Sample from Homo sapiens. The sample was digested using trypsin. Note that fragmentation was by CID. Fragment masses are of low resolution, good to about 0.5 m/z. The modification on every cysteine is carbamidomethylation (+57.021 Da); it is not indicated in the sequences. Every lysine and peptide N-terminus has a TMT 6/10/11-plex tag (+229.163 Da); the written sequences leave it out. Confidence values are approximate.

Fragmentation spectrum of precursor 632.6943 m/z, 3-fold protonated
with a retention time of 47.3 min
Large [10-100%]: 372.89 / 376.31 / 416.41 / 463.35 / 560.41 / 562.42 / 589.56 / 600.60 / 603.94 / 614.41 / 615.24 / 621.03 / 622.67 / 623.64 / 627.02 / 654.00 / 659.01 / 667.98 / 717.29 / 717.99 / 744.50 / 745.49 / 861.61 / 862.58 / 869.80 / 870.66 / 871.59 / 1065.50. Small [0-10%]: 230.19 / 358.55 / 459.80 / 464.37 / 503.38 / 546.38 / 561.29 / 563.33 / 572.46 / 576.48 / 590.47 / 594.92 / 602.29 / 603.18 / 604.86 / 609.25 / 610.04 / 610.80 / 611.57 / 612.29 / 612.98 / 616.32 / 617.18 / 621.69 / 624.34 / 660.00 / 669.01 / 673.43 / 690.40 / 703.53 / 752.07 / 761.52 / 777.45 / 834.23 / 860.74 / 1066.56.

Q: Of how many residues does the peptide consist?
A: Number of residues: 11.

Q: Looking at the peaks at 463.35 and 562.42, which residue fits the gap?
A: The distance between the peaks is 99.07, which fits the residue mass of valine (V), 99.07.

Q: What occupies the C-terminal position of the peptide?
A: Residue: lysine (K).

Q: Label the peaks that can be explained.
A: 376.31 [y1], 416.41 [b3 2+], 459.80 [b4 2+], 463.35 [y2], 464.37 [y2 isotope], 503.38 [b5 2+], 560.41 [b6 2+], 562.42 [y3], 563.33 [y3 isotope], 594.92 [b7-H2O 2+], 603.94 [b7 2+], 627.02 [precursor-H2O 3+], 659.01 [b8-H2O 2+], 667.98 [b8 2+], 673.43 [y4-NH3], 690.40 [y4], 717.29 [b9 2+], 777.45 [y5], 1065.50 [y8], 1066.56 [y8 isotope]

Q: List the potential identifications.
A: KEDSSNSQVSK (confidence 99%)